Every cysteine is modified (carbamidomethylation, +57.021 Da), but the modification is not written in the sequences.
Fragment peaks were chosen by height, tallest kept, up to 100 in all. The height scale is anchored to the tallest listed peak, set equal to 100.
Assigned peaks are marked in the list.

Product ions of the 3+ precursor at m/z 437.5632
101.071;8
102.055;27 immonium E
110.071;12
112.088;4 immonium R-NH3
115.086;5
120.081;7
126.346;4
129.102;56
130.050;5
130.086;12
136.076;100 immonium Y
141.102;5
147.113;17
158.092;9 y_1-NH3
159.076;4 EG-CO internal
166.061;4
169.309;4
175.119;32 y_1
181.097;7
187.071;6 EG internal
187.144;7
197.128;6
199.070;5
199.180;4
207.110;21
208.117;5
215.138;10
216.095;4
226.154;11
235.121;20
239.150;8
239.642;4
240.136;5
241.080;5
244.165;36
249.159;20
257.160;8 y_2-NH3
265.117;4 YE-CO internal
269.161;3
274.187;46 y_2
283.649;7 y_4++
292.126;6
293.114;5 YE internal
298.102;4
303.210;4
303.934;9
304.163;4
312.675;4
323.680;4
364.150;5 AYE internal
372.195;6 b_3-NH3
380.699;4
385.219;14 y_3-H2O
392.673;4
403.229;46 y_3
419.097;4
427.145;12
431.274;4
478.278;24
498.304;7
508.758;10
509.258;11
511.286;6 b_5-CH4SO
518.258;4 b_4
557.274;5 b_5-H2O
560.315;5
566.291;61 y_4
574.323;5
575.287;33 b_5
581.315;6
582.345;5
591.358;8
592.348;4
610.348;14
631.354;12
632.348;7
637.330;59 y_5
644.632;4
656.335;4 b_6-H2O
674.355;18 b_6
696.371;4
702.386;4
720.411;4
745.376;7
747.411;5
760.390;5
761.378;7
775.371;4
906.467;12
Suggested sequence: KM(+15.99)IEGVAYEVR
Confidence in the match: secure
Mods: oxidation on M2; Elemental formula: C57H95N15O18S; Precursor error: -1.7 ppm; Matched intensity: 48%; Species: Mus musculus; Neutral mass: 1309.668 Da; Order not fixed by the main ion series: K1-E4

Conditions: Source organism: Mus musculus. Protease for the digest: trypsin. Measured on Q Exactive HF (HCD).